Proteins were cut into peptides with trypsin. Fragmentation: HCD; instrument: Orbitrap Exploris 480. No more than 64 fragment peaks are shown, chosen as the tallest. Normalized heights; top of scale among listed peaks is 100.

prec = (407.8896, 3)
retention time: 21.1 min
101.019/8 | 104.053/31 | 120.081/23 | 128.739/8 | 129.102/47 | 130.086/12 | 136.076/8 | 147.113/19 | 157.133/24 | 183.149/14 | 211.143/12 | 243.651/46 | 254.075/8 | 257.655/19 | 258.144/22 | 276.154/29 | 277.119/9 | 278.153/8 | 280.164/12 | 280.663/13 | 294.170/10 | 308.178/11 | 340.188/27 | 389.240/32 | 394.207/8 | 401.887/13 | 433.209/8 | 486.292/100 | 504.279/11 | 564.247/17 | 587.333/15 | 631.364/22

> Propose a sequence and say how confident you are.
VKEFMTPLEK [confident, 99%]

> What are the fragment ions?
147.113 y1; 276.154 y2; 389.240 y3; 486.292 y4; 243.651 y4^2; 587.333 y5; 294.170 y5^2; 504.279 b4; 129.102 y1-18; 130.086 y1-17; 258.144 y2-18; 211.143 b2-17; 340.188 b3-17; 401.887 precursor-18^3; 277.119 internal-EF; 104.053 imm(M); 120.081 imm(F)

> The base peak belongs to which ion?
Ion: y4. m/z: 486.292. Corresponds to the last 4 residues (PLEK), charge 1+.

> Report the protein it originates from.
IMP dehydrogenase (CPZ25_008460, A0A4P9C9K0), residues 163 to 172.